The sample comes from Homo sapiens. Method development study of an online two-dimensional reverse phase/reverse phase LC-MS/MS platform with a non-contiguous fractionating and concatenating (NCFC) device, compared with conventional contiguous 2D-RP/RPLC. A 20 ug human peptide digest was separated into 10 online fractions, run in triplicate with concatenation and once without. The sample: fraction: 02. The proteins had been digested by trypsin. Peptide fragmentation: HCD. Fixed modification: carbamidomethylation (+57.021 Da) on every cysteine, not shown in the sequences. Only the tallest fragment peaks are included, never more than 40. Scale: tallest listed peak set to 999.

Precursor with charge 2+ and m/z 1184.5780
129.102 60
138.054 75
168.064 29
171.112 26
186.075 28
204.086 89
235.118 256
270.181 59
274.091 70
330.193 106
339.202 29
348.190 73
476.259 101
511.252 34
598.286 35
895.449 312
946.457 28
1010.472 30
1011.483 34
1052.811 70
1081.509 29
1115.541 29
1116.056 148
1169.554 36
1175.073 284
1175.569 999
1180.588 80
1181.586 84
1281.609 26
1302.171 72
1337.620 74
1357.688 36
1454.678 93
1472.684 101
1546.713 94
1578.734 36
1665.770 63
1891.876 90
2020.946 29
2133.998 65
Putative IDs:
1. HPLQPEEQEVGIDPLSSYSNK picked at isotope +1 [90%]
Calculated mass: 2366.1390 Da; Bonds covered: 10 of 20; Source protein: TBC1 domain family member 5 (TBC1D5, Q92609); Position in protein: 10-30; Stretches of unproven order: L3-Q4, P5-E6, E7-V10, G11-I12, P14-S16, S19-K21
Identified fragments:
129.102 60 y1-H2O+
138.054 75 ?
168.064 29 ?
171.112 26 int(GI)
186.075 28 ?
204.086 89 ?
235.118 256 b2+
270.181 59 int(VGI)
274.091 70 ?
330.193 106 b3-H2O+
339.202 29 int(PLQ)
348.190 73 y3+
476.259 101 b4+
511.252 34 y4+
598.286 35 y5+
895.449 312 y8+
946.457 28 y17++
1010.472 30 y9+
1011.483 34 y9+ isotope
1052.811 70 ?
1081.509 29 ?
1115.541 29 y20++
1116.056 148 ?
1169.554 36 b10-H2O+
1175.073 284 p-H2O++
1175.569 999 p-NH3++
1180.588 80 y11+
1181.586 84 y11+ isotope
1281.609 26 ?
1302.171 72 ?
1337.620 74 ?
1357.688 36 b12+
1454.678 93 b13-H2O+
1472.684 101 b13+
1546.713 94 ?
1578.734 36 ?
1665.770 63 y15+
1891.876 90 y17+
2020.946 29 ?
2133.998 65 ?